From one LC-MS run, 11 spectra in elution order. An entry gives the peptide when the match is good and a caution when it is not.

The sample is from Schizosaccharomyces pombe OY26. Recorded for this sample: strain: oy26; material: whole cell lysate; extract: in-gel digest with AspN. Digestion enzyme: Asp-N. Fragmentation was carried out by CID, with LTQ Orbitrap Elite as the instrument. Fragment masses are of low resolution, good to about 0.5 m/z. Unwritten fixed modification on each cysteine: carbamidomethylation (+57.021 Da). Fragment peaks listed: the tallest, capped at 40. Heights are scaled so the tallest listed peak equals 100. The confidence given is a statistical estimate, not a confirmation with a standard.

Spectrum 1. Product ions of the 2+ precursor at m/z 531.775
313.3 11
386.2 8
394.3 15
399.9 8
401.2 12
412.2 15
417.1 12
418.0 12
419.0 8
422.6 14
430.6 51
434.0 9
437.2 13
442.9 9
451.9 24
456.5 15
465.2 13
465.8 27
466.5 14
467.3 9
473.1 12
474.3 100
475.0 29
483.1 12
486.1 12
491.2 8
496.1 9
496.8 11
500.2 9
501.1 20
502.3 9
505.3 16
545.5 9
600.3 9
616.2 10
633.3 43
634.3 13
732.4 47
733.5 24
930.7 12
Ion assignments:
| m/z | ion |
|---|---|
| 313.3 | b3-H2O |
| 412.2 | b4-H2O |
| 430.6 | b4 |
| 474.3 | y9++ |
| 545.5 | b5 |
| 633.3 | y6 |
| 634.3 | y6 isotope |
| 732.4 | y7 |
| 733.5 | y7 isotope |
| 930.7 | b9 |
Top hit: DSKVDKASVN (0.99)

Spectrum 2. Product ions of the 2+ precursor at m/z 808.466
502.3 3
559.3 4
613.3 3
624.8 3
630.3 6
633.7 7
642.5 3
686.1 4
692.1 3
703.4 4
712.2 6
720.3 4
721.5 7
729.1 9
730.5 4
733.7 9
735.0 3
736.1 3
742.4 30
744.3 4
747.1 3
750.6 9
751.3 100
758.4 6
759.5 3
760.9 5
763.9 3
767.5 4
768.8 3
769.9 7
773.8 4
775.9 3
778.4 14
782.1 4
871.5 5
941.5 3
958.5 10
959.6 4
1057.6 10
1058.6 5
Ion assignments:
| m/z | ion |
|---|---|
| 502.3 | y5 |
| 559.3 | b5 |
| 613.3 | y6-NH3 |
| 751.3 | y14++ |
| 758.4 | y7 |
| 759.5 | y7 isotope |
| 871.5 | y8 |
| 941.5 | y9-NH3 |
| 958.5 | y9 |
| 959.6 | y9 isotope |
| 1057.6 | y10 |
| 1058.6 | y10 isotope |
Top hit: DTVSRVSLKQGAKAR (0.99)

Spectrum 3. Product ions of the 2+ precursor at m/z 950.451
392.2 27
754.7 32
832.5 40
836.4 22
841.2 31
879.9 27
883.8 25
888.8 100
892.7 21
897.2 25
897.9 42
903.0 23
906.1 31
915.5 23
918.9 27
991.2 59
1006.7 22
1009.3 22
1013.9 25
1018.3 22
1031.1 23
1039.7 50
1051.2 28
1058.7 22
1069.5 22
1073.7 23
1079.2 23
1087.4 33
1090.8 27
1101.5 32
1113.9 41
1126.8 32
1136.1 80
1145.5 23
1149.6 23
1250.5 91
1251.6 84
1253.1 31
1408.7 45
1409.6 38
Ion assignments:
| m/z | ion |
|---|---|
| 392.2 | b3 |
| 754.7 | y15++ |
| 836.4 | y8 |
| 841.2 | b16++ |
| 892.7 | y17++ |
| 1250.5 | y12 |
| 1251.6 | y12 isotope |
| 1408.7 | y14 |
| 1409.6 | y14 isotope |
Top hit: DYIVGTPEGMMTGEKALS selected as M+1 (0.90)

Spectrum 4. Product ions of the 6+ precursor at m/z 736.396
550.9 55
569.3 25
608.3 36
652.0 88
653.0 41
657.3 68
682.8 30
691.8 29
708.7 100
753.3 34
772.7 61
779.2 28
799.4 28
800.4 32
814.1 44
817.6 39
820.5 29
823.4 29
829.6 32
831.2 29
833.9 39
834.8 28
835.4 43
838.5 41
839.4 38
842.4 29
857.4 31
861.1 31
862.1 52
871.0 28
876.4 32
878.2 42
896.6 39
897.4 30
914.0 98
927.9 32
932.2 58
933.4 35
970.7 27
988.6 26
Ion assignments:
| m/z | ion |
|---|---|
| 657.3 | b6 |
| 682.8 | b13++ |
| 838.5 | b16++ or b8-H2O |
| 988.6 | y18++ |
Top hit: DQKAVDAKLLPAIKAIPNMKEYLAASFALSN[Deamidated]GDRPHLMKF (0.80) or another sequence or form (0.20)

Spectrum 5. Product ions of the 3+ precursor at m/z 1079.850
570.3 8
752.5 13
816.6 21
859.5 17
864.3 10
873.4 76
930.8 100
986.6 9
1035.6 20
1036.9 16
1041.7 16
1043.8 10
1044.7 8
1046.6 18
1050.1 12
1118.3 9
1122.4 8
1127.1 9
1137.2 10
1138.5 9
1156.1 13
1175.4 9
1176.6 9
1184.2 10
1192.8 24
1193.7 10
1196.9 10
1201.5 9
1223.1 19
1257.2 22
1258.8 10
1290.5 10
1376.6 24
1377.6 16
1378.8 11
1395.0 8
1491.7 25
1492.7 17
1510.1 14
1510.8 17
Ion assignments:
| m/z | ion |
|---|---|
| 570.3 | b5 |
| 816.6 | b15++ |
| 873.4 | b16++ |
| 930.8 | b17++ |
| 986.6 | b9 |
| 1127.1 | b21-H2O++ |
| 1192.8 | b22++ |
| 1376.6 | y12 |
| 1377.6 | y12 isotope |
| 1395.0 | b25++ |
| 1491.7 | y13 |
| 1492.7 | y13 isotope |
| 1510.1 | b27++ |
Top hit: DARKVPGFDNLSAMEIDPNLSIQEM[Oxidation]TEQA selected as M+2 (0.75) or DARKVPGFDN[Deamidated]LSAMEIDPNLSIQEM[Oxidation]TEQA selected as M+1 (0.10) or another sequence or form (0.15)

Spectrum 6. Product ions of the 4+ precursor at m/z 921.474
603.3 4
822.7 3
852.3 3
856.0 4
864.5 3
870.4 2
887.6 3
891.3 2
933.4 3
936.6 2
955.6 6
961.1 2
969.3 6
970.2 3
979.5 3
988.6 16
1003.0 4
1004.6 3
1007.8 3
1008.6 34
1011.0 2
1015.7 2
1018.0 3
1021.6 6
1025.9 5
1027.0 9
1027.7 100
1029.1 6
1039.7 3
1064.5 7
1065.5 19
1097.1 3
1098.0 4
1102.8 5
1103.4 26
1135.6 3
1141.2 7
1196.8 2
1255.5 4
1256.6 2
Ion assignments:
| m/z | ion |
|---|---|
| 603.3 | b5 |
| 864.5 | y8 |
| 1008.6 | y19++ |
| 1027.7 | y29+++ |
Top hit: DFINLGPESTVCLYGVIKELPEGKSAPGNHELVV selected as M+1 (0.25) or DFIN[Deamidated]LGPESTVCLYGVIKELPEGKSAPGNHELVV (0.25) or DFINLGPESTVCLYGVIKELPEGKSAPGN[Deamidated]HELVV (0.10) or another sequence or form (0.40)

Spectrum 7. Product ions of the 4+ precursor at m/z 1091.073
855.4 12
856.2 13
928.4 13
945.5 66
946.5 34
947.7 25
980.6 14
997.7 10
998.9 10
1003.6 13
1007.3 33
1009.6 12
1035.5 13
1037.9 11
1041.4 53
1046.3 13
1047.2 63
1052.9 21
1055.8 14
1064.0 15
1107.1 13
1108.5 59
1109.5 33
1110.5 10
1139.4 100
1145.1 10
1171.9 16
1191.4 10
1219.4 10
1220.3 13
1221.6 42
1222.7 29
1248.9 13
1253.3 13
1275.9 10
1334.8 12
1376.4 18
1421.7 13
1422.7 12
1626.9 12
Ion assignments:
| m/z | ion |
|---|---|
| 855.4 | b14++ or y24+++ |
| 928.4 | b8 |
| 945.5 | y9 |
| 946.5 | y9 isotope |
| 1007.3 | b17++ |
| 1047.2 | b28+++ |
| 1107.1 | b19++ |
| 1108.5 | y10 |
| 1109.5 | y10 isotope |
| 1221.6 | y11 |
| 1222.7 | y11 isotope |
| 1334.8 | y12 |
| 1421.7 | y13 |
| 1422.7 | y13 isotope |
Top hit: DIHHNPVDVYRSYISSELSKINGVDVSLIYPALETSISK selected as M+2 (0.75) or DIHHNPVDVYRSYISSELSKIN[Deamidated]GVDVSLIYPALETSISK selected as M+1 (0.10)

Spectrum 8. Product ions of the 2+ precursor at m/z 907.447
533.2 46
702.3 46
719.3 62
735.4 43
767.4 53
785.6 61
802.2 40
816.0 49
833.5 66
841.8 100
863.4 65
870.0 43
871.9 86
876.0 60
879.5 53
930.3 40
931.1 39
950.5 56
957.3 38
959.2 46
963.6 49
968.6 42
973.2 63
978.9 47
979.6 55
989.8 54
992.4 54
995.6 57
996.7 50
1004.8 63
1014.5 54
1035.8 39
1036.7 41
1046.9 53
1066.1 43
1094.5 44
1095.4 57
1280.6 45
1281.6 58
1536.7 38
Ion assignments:
| m/z | ion |
|---|---|
| 533.2 | y4 |
| 719.3 | y5 |
| 995.6 | y7 |
| 1094.5 | b10 |
| 1280.6 | b11 |
| 1536.7 | b13 |
Top hit: DANAIVSFLYWKQEE selected as M+1 (0.50) or another sequence or form (0.50)

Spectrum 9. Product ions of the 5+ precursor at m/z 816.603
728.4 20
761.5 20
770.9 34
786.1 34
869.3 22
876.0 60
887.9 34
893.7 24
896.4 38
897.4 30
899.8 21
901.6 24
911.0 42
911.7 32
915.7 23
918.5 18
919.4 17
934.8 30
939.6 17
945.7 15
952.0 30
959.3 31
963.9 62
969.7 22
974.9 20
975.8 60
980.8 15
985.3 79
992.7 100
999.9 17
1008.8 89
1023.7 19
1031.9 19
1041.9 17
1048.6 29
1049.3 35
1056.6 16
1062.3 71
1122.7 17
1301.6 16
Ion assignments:
| m/z | ion |
|---|---|
| 728.4 | y6 |
| 761.5 | b14++ |
| 896.4 | y8 |
| 911.0 | b17++ |
| 918.5 | y16++ |
| 939.6 | b9 |
| 980.8 | y25+++ |
| 1048.6 | b19++ |
| 1056.6 | y9 |
Top hit: DLPVGRSVDEALRLLDAFQFVEEHGEVCPANWHKGS selected as M+1 (0.70) or DLPVGRSVDEALRLLDAFQ[Deamidated]FVEEHGEVCPANWHKGS (0.05) or another sequence or form (0.25)

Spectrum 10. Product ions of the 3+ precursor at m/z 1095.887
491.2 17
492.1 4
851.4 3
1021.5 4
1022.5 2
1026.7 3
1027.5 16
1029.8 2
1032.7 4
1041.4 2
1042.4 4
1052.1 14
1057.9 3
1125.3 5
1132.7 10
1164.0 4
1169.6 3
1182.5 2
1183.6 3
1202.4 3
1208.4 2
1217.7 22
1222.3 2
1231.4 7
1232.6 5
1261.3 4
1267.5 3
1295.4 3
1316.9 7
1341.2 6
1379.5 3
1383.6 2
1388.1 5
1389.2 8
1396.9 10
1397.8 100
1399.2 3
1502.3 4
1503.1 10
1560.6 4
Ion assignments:
| m/z | ion |
|---|---|
| 491.2 | y4 |
| 492.1 | y4 isotope |
| 851.4 | y7 |
| 1021.5 | y9 |
| 1022.5 | y9 isotope |
| 1027.5 | b18++ |
| 1052.1 | y19++ |
| 1132.7 | b20++ |
| 1182.5 | b10 |
| 1217.7 | b22++ |
| 1231.4 | y11 |
| 1232.6 | y11 isotope |
| 1261.3 | b23++ |
| 1341.2 | b24++ |
| 1379.5 | y24++ |
| 1389.2 | b25-NH3++ or b25-H2O++ |
| 1397.8 | b25++ |
| 1503.1 | b27++ |
Top hit: DSILVEKYSFPSALQ[Deamidated]SMRPLGLSCIPIDM[Oxidation] selected as M+1 (0.90)

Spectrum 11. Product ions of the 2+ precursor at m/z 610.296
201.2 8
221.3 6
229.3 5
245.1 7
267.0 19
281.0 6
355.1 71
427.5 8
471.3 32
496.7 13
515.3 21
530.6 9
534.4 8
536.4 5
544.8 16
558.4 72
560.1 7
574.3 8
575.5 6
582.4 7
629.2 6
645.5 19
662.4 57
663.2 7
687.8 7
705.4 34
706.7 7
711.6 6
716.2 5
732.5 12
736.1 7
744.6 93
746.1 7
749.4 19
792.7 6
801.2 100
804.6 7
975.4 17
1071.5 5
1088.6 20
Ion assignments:
| m/z | ion |
|---|---|
| 245.1 | y2 |
| 471.3 | y4 |
| 515.3 | b5 |
| 558.4 | y5 |
| 662.4 | b6 |
| 663.2 | b6 isotope |
| 705.4 | y6 |
| 732.5 | b7-NH3 |
| 749.4 | b7 |
| 804.6 | y7 |
| 975.4 | b9 |
| 1071.5 | b10-NH3 |
| 1088.6 | b10 |
Top hit: DQGN[Deamidated]VFSPEIL (0.85) or DQ[Deamidated]GNVFSPEIL (0.10)